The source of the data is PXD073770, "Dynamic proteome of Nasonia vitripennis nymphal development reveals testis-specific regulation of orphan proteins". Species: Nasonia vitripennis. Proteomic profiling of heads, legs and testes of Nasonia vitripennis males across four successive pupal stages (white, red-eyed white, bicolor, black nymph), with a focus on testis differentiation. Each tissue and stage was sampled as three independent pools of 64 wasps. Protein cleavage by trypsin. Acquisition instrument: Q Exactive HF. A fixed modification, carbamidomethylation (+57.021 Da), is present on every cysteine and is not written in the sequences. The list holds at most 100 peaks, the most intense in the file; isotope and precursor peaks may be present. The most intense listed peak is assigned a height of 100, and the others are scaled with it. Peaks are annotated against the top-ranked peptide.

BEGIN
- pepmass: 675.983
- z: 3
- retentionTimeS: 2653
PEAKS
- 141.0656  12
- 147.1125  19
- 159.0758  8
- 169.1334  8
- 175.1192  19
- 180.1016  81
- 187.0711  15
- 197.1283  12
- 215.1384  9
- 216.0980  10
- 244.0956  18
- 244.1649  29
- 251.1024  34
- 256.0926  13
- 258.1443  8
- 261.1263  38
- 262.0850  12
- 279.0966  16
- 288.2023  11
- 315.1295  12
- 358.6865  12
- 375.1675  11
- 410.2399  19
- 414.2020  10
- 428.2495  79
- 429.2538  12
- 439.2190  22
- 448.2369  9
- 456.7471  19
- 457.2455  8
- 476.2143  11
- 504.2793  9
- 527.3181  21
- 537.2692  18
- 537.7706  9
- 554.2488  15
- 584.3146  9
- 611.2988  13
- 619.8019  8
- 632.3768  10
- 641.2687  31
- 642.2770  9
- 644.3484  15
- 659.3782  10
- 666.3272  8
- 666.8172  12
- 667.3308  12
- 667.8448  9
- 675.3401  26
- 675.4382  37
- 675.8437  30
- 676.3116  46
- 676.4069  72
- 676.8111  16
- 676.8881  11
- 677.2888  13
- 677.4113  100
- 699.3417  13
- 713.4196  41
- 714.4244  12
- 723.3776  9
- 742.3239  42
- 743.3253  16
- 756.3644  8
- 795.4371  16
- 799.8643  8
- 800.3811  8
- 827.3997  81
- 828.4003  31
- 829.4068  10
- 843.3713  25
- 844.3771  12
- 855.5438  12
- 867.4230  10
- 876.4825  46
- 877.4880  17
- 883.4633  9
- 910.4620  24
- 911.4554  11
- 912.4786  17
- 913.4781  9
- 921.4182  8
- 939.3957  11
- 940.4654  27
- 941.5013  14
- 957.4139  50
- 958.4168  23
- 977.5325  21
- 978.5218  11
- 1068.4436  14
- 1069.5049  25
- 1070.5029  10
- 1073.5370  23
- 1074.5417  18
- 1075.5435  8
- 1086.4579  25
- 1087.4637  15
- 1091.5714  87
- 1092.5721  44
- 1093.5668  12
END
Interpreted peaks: y1 +K at 147.1125, y3 +YE at 439.2190, y4 +D at 554.2488, y6 +TS at 742.3239, y7 +T at 843.3713, y8 +N at 957.4139, y9 +E at 1086.4579, y13(2+) at 799.8643, b2 +AD at 187.0711, b3 +Q at 315.1295, b5 +LR at 584.3146, b6 +D at 699.3417, b7 +Q at 827.3997, b7(2+) at 414.2020, y2-18 at 258.1443, y8-18 at 939.3957, y9-18 at 1068.4436, a2 at 159.0758, y6 iso1 at 743.3253, b7 iso1 at 828.4003, b7 iso2 at 829.4068, y7 iso1 at 844.3771, y8 iso1 at 958.4168, y9 iso1 at 1087.4637
Top hit: ADQLRDQIENTTSDYEK (99%)
Modifications: none
Theoretical neutral mass: 2024.9287 Da
Matched intensity: 23%
Bonds covered: 13 of 16
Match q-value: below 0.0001
Protein: Heat shock protein 60 (100114031, A0A7M7G1E7)
Measured neutral mass: 2024.927 Da
Order taken from the database: A1-D2, T12-S13, Y15-E16
Likely interfering peptide: IM(ox)NTYSVVPSPK/2 at m/z 676.35, with y2 at 244.1649, b2 at 261.1263, b3 at 375.1675, y4 at 428.2495, b4 at 476.2143, y5 at 527.3181, y7 at 713.4196, y8 at 876.4825, y9 at 977.5325, y10 at 1091.5714